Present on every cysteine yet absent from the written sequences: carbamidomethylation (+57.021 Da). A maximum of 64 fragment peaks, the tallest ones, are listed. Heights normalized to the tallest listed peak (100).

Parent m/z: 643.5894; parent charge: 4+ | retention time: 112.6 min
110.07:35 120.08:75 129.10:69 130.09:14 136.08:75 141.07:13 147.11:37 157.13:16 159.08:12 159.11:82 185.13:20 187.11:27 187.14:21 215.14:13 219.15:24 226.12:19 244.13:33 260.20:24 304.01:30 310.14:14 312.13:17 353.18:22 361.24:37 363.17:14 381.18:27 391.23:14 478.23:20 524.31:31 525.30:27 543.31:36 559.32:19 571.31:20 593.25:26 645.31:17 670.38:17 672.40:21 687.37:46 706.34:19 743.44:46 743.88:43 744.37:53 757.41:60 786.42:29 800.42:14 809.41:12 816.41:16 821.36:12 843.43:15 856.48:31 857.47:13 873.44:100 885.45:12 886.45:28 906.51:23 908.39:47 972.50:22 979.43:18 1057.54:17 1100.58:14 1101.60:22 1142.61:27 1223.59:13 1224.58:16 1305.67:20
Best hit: SVDKLVDVVSSHYGLVGEYYTIK, almost certain
Elemental formula: C118H183N27O37 | Theoretical neutral mass: 2570.3268 Da | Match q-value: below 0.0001 | Species: Helicobacter cinaedi | Neutral mass: 2570.328 Da | Order not fixed by the main ion series: S1-V2, D3-L5, V6-D7, V9-H12
Ions assigned:
110.07 35 imm H
120.08 75 ?
129.10 69 y1-H2O
130.09 14 y1-NH3
136.08 75 imm Y
141.07 13 ?
147.11 37 y1
157.13 16 ?
159.08 12 ?
159.11 82 a2
185.13 20 ?
187.11 27 b2
187.14 21 TI-CO internal
215.14 13 TI internal
219.15 24 ?
226.12 19 ?
244.13 33 DK internal
260.20 24 y2
304.01 30 ?
310.14 14 ?
312.13 17 SSH internal
353.18 22 ?
361.24 37 y3
363.17 14 ?
381.18 27 ?
391.23 14 ?
478.23 20 ?
524.31 31 y4
525.30 27 b5-H2O
543.31 36 b5
559.32 19 ?
571.31 20 ?
593.25 26 ?
645.31 17 ?
670.38 17 ?
672.40 21 ?
687.37 46 y5
706.34 19 ?
743.44 46 ?
743.88 43 b14++
744.37 53 ?
757.41 60 b7
786.42 29 ?
800.42 14 b15++
809.41 12 ?
816.41 16 y6
821.36 12 ?
843.43 15 ?
856.48 31 b8
857.47 13 ?
873.44 100 y7
885.45 12 ?
886.45 28 ?
906.51 23 ?
908.39 47 ?
972.50 22 y8
979.43 18 ?
1057.54 17 ?
1100.58 14 ?
1101.60 22 ?
1142.61 27 y10
1223.59 13 ?
1224.58 16 ?
1305.67 20 y11
Likely interfering peptide: ELQAFSQFASDLDESSR, charge 3, m/z 643.97; its peaks: y4 478.23, y5 593.25, y6 706.34, y7 821.36, y8 908.39, y9 979.43

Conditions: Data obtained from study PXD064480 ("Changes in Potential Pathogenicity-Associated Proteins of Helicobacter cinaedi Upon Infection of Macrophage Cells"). Sample from Helicobacter cinaedi CCUG 18818 = ATCC BAA-847. The enzyme used for digestion was trypsin. Measurements were performed with Q Exactive HF as the instrument.